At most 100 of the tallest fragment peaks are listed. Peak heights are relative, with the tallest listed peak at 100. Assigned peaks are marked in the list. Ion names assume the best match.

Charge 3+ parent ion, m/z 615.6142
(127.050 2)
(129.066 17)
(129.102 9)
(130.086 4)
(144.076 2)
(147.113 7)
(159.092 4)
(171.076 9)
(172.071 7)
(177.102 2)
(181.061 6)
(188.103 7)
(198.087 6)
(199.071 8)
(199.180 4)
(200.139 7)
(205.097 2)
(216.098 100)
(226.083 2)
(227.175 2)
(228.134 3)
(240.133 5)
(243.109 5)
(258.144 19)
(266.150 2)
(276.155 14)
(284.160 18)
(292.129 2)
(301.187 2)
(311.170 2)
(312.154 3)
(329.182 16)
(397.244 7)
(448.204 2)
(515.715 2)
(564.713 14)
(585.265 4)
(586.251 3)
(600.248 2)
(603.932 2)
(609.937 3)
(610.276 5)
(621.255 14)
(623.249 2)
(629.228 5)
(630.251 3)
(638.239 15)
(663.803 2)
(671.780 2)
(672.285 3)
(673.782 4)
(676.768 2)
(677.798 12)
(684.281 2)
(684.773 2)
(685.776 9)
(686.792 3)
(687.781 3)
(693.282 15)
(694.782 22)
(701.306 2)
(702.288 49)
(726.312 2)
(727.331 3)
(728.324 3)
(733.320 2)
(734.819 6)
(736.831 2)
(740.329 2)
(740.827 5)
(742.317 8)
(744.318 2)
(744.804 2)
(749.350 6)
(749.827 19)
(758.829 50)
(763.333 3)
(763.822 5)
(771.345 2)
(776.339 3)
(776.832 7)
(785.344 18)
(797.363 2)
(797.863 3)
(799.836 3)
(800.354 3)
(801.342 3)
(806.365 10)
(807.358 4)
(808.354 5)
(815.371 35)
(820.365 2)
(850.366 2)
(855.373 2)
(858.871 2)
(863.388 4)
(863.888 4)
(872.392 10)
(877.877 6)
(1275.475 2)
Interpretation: not identified

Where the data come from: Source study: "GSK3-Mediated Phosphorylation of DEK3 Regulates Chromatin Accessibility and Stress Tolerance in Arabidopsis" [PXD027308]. The material is from Arabidopsis thaliana. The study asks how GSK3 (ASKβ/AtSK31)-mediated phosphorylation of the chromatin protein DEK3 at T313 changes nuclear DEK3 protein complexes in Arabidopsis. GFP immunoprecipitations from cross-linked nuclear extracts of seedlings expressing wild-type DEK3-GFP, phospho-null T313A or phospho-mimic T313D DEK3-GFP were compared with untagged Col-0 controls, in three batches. Sample conditions: material: seedling nuclei; time: 10 days old; genotype: DEK3-GFP wild type; treatment: GFP immunoprecipitation; extract: anti-GFP pull-down of cross-linked nuclear extract. Digestion was done with trypsin. MS2 spectra: HCD, acquired on Q Exactive.